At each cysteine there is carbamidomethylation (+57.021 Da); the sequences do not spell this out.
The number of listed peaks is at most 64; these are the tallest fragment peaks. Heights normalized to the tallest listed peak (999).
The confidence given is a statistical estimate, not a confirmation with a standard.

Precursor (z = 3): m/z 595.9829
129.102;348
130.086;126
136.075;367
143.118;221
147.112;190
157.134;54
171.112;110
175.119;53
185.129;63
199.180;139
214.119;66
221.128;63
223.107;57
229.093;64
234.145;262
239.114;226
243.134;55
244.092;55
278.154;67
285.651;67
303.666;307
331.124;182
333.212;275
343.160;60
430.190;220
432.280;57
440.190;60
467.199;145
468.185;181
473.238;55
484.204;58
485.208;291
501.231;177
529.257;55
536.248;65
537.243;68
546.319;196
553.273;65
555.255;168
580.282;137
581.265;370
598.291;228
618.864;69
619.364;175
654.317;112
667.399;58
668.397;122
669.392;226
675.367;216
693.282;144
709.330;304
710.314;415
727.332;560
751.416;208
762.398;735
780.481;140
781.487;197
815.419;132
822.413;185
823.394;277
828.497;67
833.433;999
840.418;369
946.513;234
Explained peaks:
147.11 y1
234.15 y2
333.21 y3
432.28 y4
546.32 y5
675.37 y6
762.40 y7
833.43 y8
946.51 y9
485.21 b4
598.29 b5
727.33 b6
840.42 b7
129.10 y1-H2O
130.09 y1-NH3
815.42 y8-H2O
239.11 b2-H2O
467.20 b4-H2O
468.19 b4-NH3
580.28 b5-H2O
581.27 b5-NH3
709.33 b6-H2O
710.31 b6-NH3
822.41 b7-H2O
823.39 b7-NH3
157.13 IA-CO internal
185.13 IA internal
214.12 NV internal
229.09 NN internal
243.13 IE internal
244.09 EN internal
331.12 SEN internal
343.16 ENV internal
430.19 SENV internal
Top hit: QQNNIELIASENVVSK (confidence 99%)
Modifications: none; Chemical formula: C75H128N22O28; Precursor mass error: +0.0 ppm; Intensity explained: 69%; Backbone bonds with an ion: 12 of 15; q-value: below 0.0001; Source protein: Serine hydroxymethyltransferase (glyA, Q8DU67); Organism: Streptococcus mutans; Observed mass: 1784.927 Da

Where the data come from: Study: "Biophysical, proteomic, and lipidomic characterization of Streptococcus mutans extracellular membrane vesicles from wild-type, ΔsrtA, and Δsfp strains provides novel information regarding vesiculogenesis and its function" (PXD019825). Source species: Streptococcus mutans serotype C. Peptides were generated by digestion with trypsin. Instrument used: Q Exactive HF.